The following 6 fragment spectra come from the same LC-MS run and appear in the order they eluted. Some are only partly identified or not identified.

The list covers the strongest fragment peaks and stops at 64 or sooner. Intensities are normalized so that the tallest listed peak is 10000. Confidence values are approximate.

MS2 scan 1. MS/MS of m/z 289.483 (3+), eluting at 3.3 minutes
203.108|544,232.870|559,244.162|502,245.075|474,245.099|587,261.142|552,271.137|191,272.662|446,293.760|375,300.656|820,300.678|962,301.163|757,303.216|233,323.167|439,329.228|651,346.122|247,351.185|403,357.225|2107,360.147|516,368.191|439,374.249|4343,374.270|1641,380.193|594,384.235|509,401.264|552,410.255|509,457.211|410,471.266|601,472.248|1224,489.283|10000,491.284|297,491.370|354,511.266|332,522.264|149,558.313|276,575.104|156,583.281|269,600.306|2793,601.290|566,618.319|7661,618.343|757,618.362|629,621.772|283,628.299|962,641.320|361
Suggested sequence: FTEDAKR
Confidence: very high, 98%
Alternatives: none found
Matched peaks: int. ED 245.075, y5-H2O^2+ 300.656, y2 303.216, int. TED 346.122, y6-H2O^2+ 351.185, y3-NH3 357.225, y3 374.249, y4-H2O 471.266, y4-NH3 472.248, y4 489.283, y5-H2O 600.306, y5-NH3 601.290, y5 618.319

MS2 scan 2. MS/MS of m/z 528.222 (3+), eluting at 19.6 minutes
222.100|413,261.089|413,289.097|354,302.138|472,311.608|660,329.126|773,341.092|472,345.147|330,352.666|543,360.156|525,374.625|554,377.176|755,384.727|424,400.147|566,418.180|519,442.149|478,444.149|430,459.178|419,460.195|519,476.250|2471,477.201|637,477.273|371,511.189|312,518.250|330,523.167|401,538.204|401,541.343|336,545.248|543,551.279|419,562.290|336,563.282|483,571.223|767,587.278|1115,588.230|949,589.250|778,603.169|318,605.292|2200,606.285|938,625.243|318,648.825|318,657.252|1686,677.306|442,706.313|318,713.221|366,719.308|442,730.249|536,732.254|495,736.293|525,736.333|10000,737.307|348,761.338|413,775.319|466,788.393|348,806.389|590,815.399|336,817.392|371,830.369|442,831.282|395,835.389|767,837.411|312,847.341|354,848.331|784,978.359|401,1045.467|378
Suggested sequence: QESDQC(+57.02)VMEVSDR
Confidence: very high, 99%
Alternatives: none found
Matched peaks: int. QC(+57.02) 289.097, int. VSD 302.138, b3 345.147, y3-NH3 360.156, y3 377.176, b4-H2O 442.149, y4 476.250, y5-H2O 587.278, b5 588.230, y5 605.292, y6-NH3 719.308, b6-H2O 730.249, y6 736.333, y7-H2O 817.392, y7 835.389, b7 847.341, b8 978.359

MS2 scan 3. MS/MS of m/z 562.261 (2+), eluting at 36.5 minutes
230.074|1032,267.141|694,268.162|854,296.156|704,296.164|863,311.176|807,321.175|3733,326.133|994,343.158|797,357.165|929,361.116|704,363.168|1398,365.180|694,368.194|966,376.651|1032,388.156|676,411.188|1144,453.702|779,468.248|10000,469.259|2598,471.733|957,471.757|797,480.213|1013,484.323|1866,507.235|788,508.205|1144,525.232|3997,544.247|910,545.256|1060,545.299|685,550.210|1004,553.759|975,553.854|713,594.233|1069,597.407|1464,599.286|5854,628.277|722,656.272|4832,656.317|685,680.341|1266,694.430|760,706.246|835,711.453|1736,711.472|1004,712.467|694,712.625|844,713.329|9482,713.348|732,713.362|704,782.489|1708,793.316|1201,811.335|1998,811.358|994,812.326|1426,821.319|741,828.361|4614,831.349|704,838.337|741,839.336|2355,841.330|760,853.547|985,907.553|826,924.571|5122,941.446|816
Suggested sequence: (-17.03)-QALDNMFSSK
Confidence: very high, 99%
Alternatives: none found
Matched peaks: a3 268.162, b3 296.164, y3 321.175, y6^2+ 357.165, int. DNM 361.116, b4 411.188, y4 468.248, b5-NH3 508.205, b5 525.232, y5 599.286, a6 628.277, b6 656.272, y6 713.329, y7-NH3 811.335, y7 828.361, y8 941.446

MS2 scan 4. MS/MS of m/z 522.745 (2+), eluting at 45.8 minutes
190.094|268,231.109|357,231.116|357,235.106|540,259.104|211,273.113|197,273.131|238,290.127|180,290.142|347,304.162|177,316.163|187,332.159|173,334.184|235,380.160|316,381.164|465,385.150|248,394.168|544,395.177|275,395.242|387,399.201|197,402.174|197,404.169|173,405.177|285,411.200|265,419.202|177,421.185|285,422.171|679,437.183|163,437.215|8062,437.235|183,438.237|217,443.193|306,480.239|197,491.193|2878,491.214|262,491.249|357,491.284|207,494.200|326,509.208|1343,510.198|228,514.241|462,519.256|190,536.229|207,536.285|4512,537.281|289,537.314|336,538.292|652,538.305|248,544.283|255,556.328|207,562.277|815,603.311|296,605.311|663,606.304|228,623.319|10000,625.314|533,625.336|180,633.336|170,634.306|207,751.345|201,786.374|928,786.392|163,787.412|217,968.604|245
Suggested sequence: (-17.03)-QFYSVFDR
Confidence: very high, 99%
Alternatives: none found
Matched peaks: a2 231.116, b2 259.104, y2 290.142, a3 394.168, y3-H2O 419.202, b3 422.171, y3 437.215, b4-H2O 491.193, b4 509.208, y4-NH3 519.256, y4 536.285, y5-H2O 605.311, y5 623.319, y6 786.374

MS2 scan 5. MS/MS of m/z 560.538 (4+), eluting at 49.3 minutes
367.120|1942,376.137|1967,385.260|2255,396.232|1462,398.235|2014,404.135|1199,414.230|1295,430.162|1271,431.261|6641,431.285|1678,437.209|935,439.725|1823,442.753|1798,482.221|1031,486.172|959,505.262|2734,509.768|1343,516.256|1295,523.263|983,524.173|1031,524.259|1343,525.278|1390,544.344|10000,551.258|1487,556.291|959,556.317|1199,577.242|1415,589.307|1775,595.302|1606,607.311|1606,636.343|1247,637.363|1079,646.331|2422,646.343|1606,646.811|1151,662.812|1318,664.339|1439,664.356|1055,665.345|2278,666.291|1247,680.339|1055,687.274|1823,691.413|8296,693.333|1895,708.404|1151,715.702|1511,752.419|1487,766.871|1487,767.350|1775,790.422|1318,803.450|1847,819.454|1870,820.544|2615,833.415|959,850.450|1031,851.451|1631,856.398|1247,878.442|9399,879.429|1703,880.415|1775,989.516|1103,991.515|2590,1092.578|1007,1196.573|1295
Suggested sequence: VITYAGC(+57.02)ITQMYFFILGNK
Confidence: low, 60%
Alternatives: something unlisted - low, 40%
Matched peaks: y4-NH3 414.230, y4 431.261, y5 544.344, p-NH3^4+ 556.291, y6 691.413, a8 850.450, b8 878.442

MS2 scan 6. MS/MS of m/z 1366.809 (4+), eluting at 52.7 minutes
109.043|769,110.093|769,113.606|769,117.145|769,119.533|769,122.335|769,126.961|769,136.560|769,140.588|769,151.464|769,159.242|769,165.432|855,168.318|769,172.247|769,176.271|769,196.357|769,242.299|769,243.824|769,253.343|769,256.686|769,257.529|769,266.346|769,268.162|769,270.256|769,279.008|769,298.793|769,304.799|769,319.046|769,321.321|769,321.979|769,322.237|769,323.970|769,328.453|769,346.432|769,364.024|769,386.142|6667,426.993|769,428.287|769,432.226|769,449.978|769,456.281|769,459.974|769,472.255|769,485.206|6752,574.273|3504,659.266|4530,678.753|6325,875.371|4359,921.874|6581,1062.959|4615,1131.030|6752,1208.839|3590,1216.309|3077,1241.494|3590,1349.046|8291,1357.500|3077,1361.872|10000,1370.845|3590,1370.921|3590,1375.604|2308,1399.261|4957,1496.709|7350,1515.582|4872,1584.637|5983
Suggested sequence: no peptide assigned

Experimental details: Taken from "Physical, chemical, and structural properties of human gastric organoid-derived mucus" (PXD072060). The study covers Homo sapiens and Sus scrofa domesticus. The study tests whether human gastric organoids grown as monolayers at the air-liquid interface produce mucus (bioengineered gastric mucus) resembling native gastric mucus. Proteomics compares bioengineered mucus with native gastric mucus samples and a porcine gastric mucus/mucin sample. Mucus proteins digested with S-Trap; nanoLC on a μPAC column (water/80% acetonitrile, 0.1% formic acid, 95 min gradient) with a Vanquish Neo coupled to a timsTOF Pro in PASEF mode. Enzyme used for proteolysis: trypsin. Source instrument: Bruker Daltonics timsTOF series.